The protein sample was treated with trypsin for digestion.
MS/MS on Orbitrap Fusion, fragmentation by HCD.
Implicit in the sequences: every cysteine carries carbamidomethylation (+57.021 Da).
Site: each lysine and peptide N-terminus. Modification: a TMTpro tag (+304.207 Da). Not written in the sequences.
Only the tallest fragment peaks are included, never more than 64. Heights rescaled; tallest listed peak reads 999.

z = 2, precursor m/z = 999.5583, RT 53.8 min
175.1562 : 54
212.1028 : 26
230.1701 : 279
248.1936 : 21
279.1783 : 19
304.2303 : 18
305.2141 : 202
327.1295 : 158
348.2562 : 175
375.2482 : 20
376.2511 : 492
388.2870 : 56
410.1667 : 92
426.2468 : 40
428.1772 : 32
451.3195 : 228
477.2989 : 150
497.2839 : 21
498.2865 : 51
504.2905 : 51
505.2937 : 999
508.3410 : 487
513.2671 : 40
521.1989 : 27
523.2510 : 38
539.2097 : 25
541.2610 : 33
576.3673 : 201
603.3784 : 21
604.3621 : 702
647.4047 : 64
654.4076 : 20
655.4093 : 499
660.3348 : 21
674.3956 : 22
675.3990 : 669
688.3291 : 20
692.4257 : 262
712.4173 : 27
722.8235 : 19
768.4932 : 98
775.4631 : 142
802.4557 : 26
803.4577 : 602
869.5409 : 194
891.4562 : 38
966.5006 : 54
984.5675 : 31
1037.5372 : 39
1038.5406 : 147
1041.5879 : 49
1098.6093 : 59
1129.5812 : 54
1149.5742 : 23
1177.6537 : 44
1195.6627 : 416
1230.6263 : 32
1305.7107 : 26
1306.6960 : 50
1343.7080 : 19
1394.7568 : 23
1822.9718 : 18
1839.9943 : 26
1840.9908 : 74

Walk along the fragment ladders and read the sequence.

Precursor record: m/z 999.5583 | charge 2+ | neutral mass 1997.102 Da.

y series, reading in from the C-terminus, initial value water plus a proton (19.018):
y1 451.3195: +432.3017 = K(+304.21)
y2 508.3410: +57.0215 = G
y3 655.4093: +147.0683 = F
y4 768.4932: +113.0839 = L/I
y5 869.5409: +101.0477 = T
y6 984.5675: +115.0266 = D
y7 1041.5879: +57.0204 = G
y8 1098.6093: +57.0214 = G
y9 1195.6627: +97.0534 = P
y11 1394.7568: +199.0941 = a gap that could be A + Q
From the end of the y ladder to the whole peptide (MH+): 603.35 = a gap that could be L/I + W, after taking off the terminal +304.21

b ions in order from the N-terminus, measured from a proton (1.007):
b1 376.2511: +375.2438 = A with the terminal +304.21
b2 505.2937: +129.0426 = E
b3 604.3621: +99.0684 = V
b4 675.3990: +71.0369 = A
b5 803.4577: +128.0587 = Q
b? 1129.5812: +326.1235 = maybe Y + Y
b? 1230.6263: +101.0451 = T
b? 1343.7080: +113.0817 = L/I
The last b ion falls 636.39 short of MH+ minus water, which corresponds to a stretch of undetermined residues

The matching sequence is AEVAQPGGDTIFGK, which has a calculated mass of 1997.108 Da. The masses do not tell L from I, so that choice is not read from the ladders.

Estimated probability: 0.99
Fragment ions: int. PGG 212.1028, tag ion 305.2141, int. PGGD 327.1295, a1 348.2562, b1 376.2511, int. PGGDT 428.1772, y1 451.3195, a2 477.2989, b2 505.2937, y2 508.3410, int. PGGDTI 541.2610, a3 576.3673, b3 604.3621, a4 647.4047, y3 655.4093, b4 675.3990, y4 768.4932, a5 775.4631, b5 803.4577, y5 869.5409, y6 984.5675, y7 1041.5879, y8 1098.6093, b9 1129.5812, y9-H2O 1177.6537, y9 1195.6627, b10 1230.6263, y10-H2O 1305.7107, y10-NH3 1306.6960, b11 1343.7080, y11 1394.7568